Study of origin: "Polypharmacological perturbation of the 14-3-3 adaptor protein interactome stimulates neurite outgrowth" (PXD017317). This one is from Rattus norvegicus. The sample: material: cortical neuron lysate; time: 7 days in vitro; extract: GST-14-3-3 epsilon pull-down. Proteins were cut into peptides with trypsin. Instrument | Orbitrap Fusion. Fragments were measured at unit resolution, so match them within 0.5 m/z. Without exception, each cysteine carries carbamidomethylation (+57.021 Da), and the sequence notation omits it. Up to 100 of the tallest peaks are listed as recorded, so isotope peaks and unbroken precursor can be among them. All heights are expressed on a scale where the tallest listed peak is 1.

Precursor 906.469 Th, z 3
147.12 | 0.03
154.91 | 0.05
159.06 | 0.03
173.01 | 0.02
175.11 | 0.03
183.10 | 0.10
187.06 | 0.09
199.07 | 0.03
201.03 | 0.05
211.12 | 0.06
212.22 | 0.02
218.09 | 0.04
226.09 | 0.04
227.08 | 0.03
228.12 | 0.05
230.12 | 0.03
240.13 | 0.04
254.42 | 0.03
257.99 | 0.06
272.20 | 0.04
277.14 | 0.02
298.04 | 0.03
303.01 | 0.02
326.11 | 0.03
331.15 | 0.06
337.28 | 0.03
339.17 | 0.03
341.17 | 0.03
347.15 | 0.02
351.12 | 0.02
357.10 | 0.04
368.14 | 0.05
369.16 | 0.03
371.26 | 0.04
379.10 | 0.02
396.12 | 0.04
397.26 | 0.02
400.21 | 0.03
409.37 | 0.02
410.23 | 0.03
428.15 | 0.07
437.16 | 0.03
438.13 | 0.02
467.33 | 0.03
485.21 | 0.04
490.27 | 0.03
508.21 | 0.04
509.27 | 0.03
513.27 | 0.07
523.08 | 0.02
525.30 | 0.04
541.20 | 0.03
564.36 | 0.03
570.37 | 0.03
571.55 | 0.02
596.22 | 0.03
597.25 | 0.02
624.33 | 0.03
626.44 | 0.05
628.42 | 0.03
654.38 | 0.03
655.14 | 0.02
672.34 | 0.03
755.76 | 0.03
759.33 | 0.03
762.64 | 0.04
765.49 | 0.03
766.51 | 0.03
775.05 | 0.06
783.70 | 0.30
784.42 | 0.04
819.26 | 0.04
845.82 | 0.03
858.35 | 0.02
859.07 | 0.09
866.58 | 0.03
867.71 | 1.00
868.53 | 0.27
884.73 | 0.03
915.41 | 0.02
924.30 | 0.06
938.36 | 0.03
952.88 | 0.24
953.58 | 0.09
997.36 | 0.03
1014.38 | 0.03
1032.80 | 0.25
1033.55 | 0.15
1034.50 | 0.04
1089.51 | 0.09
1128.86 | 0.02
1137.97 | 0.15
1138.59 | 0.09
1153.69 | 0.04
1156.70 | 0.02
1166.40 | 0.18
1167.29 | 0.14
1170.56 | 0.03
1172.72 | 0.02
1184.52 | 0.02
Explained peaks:
175.11	y(1)
187.06	b(2)
257.99	b(3)
272.20	y(2)
428.15	y(3)
525.30	y(4)
541.20	b(6)
624.33	y(5)
783.70	y(15)^2
867.71	y(17)^2
952.88	y(19)^2
1032.80	y(20)^2
1089.51	y(21)^2
1137.97	y(22)^2
1166.40	y(23)^2
1170.56	y(11)
Proposed peptide: ADAEGPLCGIPAPQGISSLTSAVPRPR
Match confidence: confident
Other possibilities: none found
Mods: only the fixed ones
Intensity explained: 44%
Cleavages seen: 15 of 26
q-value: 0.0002
From protein: Rho GTPase-activating protein 33 (Arhgap33, D4A9G6)